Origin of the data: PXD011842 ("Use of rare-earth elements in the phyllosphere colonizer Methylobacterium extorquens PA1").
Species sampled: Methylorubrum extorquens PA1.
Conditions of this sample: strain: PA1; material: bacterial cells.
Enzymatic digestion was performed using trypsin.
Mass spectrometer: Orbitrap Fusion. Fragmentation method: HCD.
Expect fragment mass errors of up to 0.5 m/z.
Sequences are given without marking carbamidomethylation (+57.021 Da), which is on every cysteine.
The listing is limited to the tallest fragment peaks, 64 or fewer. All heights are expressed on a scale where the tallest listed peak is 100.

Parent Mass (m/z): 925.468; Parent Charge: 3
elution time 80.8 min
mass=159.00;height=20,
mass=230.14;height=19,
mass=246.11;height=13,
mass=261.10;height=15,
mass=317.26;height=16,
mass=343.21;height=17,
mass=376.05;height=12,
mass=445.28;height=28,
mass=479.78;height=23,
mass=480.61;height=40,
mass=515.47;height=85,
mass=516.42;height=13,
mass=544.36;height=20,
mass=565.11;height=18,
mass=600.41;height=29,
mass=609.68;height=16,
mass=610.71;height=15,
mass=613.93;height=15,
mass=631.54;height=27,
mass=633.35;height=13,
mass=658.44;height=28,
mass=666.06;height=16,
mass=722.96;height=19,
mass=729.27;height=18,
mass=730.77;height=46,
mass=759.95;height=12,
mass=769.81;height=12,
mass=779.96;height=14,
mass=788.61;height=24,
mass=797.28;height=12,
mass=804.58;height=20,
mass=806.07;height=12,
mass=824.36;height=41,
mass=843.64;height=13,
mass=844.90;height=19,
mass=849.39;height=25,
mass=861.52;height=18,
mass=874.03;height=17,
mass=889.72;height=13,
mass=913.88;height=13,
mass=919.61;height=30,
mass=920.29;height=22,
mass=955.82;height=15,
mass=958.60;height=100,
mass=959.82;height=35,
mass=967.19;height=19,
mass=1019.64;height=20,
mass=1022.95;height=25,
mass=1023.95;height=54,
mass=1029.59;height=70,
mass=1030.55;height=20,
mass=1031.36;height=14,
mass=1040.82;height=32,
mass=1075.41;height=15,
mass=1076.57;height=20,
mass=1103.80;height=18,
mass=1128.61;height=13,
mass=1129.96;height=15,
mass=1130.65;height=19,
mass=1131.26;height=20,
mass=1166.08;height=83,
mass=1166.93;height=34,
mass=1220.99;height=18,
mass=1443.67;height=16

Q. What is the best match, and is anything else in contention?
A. SAASKADVIFLDLEDAVAPDDKEQAR (0.99)

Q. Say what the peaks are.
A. b3 230.14 | y2 246.11 | b4 317.26 | b5 445.28 | y9++ 515.47 | y10++ 565.11 | y11++ 600.41 | y5 or b7 631.54 | b14++ or b8 730.77 | b15++ 788.61 | b16++ 824.36 | b9 843.64 | y23+++ 849.39 | y7 861.52 | precursor-H2O+++ 919.61 | y8 958.60 | y18++ 1022.95 | y9 1029.59 | y9 isotope 1030.55 | b11 1103.80 | y10 1128.61 | y13 1443.67

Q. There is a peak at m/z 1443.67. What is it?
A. For m/z 1443.67, the assignment is y13: the last 13 residues (EDAVAPDDKEQAR), charge 1+.

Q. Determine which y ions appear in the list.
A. y2, y7, y8, y9, y10, y11, y13, y18 and y23.

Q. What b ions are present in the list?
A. b3, b4, b5, b9, b11, b15 and b16.